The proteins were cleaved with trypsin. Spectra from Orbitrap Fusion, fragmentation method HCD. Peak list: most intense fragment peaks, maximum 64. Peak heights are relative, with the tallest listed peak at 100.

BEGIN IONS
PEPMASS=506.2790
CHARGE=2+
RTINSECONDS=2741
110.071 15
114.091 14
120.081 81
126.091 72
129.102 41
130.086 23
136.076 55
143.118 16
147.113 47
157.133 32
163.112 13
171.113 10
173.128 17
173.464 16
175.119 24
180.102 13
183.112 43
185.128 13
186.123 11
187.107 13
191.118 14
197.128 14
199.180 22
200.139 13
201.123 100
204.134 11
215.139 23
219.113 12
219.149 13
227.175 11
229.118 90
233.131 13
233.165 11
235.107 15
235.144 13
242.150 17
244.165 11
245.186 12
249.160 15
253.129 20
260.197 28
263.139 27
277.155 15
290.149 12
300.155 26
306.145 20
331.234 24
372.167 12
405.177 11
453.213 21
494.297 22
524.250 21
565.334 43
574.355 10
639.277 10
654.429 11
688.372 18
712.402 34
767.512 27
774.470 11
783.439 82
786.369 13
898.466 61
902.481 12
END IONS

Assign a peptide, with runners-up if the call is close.
LDAFAYAIK
Est. probability: 99%

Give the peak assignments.
| m/z | ion |
|---|---|
| 147.11 | y1 |
| 260.20 | y2 |
| 331.23 | y3 |
| 494.30 | y4 |
| 565.33 | y5 |
| 712.40 | y6 |
| 783.44 | y7 |
| 898.47 | y8 |
| 229.12 | b2 |
| 300.16 | b3 |
| 129.10 | y1-H2O |
| 130.09 | y1-NH3 |
| 201.12 | a2 |
| 157.13 | int(AI-CO) |
| 185.13 | int(AI) |
| 191.12 | int(AF-CO) |
| 219.11 | int(AF) |
| 235.11 | int(AY) |
| 290.15 | int(AFA) |
| 306.15 | int(AYA) |
| 405.18 | int(DAFA) |
| 453.21 | int(AFAY) |
| 120.08 | imm F |
| 136.08 | imm Y |

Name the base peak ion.
The signal at m/z 201.123 corresponds to a2, namely the first 2 residues (LD), charge 1+, minus CO.

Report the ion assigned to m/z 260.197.
What appears at m/z 260.197 is y2, namely the last 2 residues (IK), charge 1+.

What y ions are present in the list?
y1, y2, y3, y4, y5, y6, y7 and y8.